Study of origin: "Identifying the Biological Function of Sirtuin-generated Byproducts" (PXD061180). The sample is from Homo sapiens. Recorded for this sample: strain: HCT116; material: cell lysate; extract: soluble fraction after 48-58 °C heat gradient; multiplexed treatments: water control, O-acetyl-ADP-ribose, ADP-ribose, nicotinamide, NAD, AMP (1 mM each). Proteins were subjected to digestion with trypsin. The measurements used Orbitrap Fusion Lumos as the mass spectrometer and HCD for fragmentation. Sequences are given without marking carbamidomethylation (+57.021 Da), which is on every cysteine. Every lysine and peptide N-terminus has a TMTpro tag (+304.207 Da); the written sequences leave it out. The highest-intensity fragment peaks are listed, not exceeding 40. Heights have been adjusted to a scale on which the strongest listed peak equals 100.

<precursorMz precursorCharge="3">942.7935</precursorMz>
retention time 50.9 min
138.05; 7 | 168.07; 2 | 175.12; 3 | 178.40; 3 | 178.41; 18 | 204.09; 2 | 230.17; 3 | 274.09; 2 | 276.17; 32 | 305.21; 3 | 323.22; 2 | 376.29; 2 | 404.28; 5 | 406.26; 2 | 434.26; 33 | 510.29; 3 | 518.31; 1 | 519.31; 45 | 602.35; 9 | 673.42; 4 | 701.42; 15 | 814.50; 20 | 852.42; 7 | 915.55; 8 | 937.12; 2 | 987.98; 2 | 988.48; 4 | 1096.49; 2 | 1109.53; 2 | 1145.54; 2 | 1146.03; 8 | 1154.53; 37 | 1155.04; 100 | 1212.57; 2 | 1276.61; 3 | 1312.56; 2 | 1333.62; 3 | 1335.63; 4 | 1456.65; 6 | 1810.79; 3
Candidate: VDPPFRPCLQSEEDVSQFDTR
ID confidence: very likely
PTMs: only the fixed ones | Molecular formula: C116[13C]7H189N31[15N]2O41S | Theoretical neutral mass: 2825.3615 Da | Matched intensity: 63% | Cleavages seen: 8 of 20 | Source protein: Ribosomal protein S6 kinase beta-2 (RPS6KB2, Q9UBS0) | Species: Homo sapiens
Marked peaks:
  175.12 y1
  276.17 y2
  305.21 cleaved tag
  376.29 a1
  404.28 b1
  519.31 b2
  852.42 y7
  937.12 p-NH3^3
  987.98 b14^2
  988.48 b14^2 iso1
  1096.49 y9
  1145.54 y19-H2O^2
  1146.03 y19-NH3^2
  1154.53 y19^2
  1155.04 y19^2 iso1
  1312.56 y11
  1810.79 y15